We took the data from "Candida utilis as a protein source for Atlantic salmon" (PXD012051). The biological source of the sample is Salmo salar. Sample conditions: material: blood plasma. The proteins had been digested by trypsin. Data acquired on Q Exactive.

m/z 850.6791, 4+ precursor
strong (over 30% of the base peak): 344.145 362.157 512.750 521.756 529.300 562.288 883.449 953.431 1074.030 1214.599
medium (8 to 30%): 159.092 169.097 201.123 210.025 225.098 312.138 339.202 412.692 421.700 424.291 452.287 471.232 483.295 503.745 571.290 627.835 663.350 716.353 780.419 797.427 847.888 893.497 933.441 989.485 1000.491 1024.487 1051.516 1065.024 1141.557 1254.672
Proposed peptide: no confident match
Observed mass: 3398.687 Da